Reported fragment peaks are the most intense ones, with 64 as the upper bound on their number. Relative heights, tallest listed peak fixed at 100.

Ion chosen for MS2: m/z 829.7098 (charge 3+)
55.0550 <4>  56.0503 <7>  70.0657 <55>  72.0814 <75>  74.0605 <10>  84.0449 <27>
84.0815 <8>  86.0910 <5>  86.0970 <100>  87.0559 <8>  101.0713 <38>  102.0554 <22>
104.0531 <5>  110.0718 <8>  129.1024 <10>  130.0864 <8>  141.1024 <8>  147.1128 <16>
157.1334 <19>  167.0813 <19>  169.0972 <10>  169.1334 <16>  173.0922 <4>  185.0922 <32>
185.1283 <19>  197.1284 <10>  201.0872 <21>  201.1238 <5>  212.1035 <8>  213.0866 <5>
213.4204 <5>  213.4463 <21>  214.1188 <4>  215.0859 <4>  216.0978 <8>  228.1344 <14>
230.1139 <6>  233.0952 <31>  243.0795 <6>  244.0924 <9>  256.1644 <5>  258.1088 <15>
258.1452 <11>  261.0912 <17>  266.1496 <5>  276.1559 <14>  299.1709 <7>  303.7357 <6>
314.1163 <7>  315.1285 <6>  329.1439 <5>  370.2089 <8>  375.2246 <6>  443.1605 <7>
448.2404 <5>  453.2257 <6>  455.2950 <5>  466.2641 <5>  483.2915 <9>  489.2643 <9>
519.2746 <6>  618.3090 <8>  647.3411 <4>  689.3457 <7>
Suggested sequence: EMAEM[Oxidation]GVHNVQEAIDQAENVEK
Probability: 0.90
Explained intensity: 67%
Residues whose order the peaks leave open: E1-M2, A3-Q16
Assigned peaks:
55.0550 <4>[n/a]  56.0503 <7>[n/a]  70.0657 <55>[n/a]  72.0814 <75>[Imm-V]  74.0605 <10>[y1++]  84.0449 <27>[Imm-E-H2O]
84.0815 <8>[Imm-K-NH3]  86.0910 <5>[n/a]  86.0970 <100>[Imm-L/I]  87.0559 <8>[Imm-N]  101.0713 <38>[Imm-Q]  102.0554 <22>[a1]
104.0531 <5>[Imm-M]  110.0718 <8>[Imm-H]  129.1024 <10>[y1-H2O]  130.0864 <8>[y1-NH3]  141.1024 <8>[n/a]  147.1128 <16>[y1]
157.1334 <19>[internal AI-CO]  167.0813 <19>[n/a]  169.0972 <10>[n/a]  169.1334 <16>[n/a]  173.0922 <4>[internal AE-CO]  185.0922 <32>[n/a]
185.1283 <19>[internal AI]  197.1284 <10>[n/a]  201.0872 <21>[internal AE]  201.1238 <5>[n/a]  212.1035 <8>[n/a]  213.0866 <5>[n/a]
213.4204 <5>[n/a]  213.4463 <21>[n/a]  214.1188 <4>[internal NV]  215.0859 <4>[n/a]  216.0978 <8>[internal DQ-CO]  228.1344 <14>[internal VQ]
230.1139 <6>[internal QE-CO]  233.0952 <31>[a2]  243.0795 <6>[b2-H2O]  244.0924 <9>[internal DQ]  256.1644 <5>[n/a]  258.1088 <15>[internal QE]
258.1452 <11>[y2-H2O]  261.0912 <17>[b2]  266.1496 <5>[n/a]  276.1559 <14>[y2]  299.1709 <7>[n/a]  303.7357 <6>[n/a]
314.1163 <7>[b3-H2O]  315.1285 <6>[internal DQA]  329.1439 <5>[internal QEA]  370.2089 <8>[n/a]  375.2246 <6>[y3]  443.1605 <7>[b4-H2O]
448.2404 <5>[n/a]  453.2257 <6>[n/a]  455.2950 <5>[n/a]  466.2641 <5>[n/a]  483.2915 <9>[n/a]  489.2643 <9>[y4]
519.2746 <6>[n/a]  618.3090 <8>[y5]  647.3411 <4>[n/a]  689.3457 <7>[y6]

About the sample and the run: The sample under study is from Fructobacillus tropaeoli. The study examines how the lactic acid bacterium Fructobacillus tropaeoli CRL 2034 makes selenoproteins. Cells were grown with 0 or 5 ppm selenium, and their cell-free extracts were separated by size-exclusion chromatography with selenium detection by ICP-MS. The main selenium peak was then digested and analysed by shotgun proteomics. The sample: strain: CRL 2034; material: cell-free extract; medium: MRSf; time: 24 h growth; extract: size-exclusion chromatography selenium peak fraction, trypsin digest. Proteins were digested with trypsin. The fragmentation method was HCD, and the measurements were made on Q Exactive HF.